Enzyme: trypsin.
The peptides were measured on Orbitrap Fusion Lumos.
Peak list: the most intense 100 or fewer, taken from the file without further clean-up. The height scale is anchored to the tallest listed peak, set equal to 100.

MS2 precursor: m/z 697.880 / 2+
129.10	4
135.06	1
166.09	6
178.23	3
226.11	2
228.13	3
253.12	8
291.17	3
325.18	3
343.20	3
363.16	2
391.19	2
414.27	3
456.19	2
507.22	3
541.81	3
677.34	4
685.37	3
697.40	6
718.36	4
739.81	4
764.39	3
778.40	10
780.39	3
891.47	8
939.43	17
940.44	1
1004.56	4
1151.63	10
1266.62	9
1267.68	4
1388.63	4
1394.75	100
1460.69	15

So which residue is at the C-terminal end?
Lysine [K].

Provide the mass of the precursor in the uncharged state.
1393.745 Da, found by subtracting 1.00728 from the m/z and multiplying the difference by 2.

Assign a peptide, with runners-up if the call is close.
KDFLLTGLSESGK
Chance of being right: 0.99

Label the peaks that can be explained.
129.10: y1-H2O
226.11: b2-H2O
291.17: y3
391.19: b3
677.34: y7
778.40: y8
891.47: y9
1004.56: y10
1151.63: y11
1394.75: precursor

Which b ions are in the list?
b3.

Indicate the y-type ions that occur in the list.
y3, y7, y8, y9, y10 and y11.

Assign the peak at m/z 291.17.
The peak at m/z 291.17 is the ion y3, which here means the last 3 residues (SGK), charge 1+.

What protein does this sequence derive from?
Signal recognition particle receptor subunit beta (Q6IDG2), residues 73 to 85; it is shared, with other genes numbering 1.